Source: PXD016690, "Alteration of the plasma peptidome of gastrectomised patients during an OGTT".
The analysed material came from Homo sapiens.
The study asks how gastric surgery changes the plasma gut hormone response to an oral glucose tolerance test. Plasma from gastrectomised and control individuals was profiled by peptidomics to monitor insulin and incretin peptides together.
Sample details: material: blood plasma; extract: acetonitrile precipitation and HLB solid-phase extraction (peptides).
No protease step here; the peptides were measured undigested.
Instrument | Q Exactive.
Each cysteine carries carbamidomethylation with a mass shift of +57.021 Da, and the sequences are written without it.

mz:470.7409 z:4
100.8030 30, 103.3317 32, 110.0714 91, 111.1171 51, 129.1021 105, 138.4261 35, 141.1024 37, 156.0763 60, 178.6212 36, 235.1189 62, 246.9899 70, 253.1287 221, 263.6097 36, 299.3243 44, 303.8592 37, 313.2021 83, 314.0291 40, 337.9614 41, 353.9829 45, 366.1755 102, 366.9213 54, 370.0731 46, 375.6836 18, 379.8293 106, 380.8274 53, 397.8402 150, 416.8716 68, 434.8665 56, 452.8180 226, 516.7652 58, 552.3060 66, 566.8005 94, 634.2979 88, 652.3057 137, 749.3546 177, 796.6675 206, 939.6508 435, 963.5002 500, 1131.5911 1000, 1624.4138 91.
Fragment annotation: 110.0714 [Imm-H] | 156.0763 [y1] | 235.1189 [y2-H2O] | 253.1287 [y2] | 366.1755 [y8-H2O²⁺] | 634.2979 [y7-H2O] | 652.3057 [y7] | 749.3546 [y8] | 963.5002 [b10] | 1131.5911 [b12]
Interpretation: VSSKPQAHGAPAPPSGSAPH
Certainty: 90%
PTMs: none; Formula: C81H126N26O26; Monoisotopic mass: 1878.9337 Da; Mass error: +0.4 ppm; Cleavages seen: 5 of 19; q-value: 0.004; Protein's organism: Homo sapiens; Precursor neutral mass: 1878.934 Da; Order not shown by the fragments: V1-A10, P11-A12, P14-A18